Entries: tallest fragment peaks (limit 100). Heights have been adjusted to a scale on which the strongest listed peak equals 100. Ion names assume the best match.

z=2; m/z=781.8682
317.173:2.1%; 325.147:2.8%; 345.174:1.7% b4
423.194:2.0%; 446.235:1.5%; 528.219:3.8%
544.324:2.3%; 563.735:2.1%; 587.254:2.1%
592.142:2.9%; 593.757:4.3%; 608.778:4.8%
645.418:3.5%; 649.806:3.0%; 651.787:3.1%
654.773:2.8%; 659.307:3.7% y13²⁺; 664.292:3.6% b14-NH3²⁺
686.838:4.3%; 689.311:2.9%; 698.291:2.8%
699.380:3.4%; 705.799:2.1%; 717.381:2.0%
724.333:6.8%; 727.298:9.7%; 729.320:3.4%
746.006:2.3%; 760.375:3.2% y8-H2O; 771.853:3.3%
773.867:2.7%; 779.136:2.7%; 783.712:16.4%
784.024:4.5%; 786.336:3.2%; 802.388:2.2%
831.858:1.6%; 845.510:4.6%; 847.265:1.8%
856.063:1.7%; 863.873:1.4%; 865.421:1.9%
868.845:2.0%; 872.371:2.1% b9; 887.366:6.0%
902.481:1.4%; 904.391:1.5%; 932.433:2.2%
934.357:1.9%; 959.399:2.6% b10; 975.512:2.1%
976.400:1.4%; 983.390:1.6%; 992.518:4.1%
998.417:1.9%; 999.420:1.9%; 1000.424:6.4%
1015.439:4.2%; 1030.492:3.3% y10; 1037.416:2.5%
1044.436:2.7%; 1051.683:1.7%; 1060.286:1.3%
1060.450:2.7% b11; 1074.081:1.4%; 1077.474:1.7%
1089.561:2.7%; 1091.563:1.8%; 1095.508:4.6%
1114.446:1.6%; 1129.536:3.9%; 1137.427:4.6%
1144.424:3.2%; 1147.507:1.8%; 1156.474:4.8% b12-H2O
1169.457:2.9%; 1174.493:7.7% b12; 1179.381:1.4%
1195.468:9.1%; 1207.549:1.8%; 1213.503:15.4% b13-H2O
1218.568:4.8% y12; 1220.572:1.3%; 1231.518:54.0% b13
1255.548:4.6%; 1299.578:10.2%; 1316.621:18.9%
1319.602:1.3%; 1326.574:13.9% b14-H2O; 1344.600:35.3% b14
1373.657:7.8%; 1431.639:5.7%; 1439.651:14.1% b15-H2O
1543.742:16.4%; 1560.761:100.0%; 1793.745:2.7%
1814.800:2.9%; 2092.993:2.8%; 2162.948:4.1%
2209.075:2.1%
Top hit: SSAVTSHDSSTNGLIS [high]
Modified residues: none
Monoisotopic mass: 1561.7220 Da
Error: -0.1 ppm
Bond coverage: 9 of 15
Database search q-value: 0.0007

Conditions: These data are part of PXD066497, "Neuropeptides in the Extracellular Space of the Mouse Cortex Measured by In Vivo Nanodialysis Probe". organism=Mus musculus. Dialysate: collected in capillaries, C18 ZipTip cleanup. Tissue: three-step extraction (water, acidified acetone, 0.25% formic acid). nanoElute C18 column (75 µm x 150 mm), 0.1% formic acid/acetonitrile gradient, timsTOF Pro, DDA-PASEF or PRM-PASEF. No enzymatic digestion preceded the measurement of these peptides. The mass spectrometer used for acquisition was timsTOF Pro.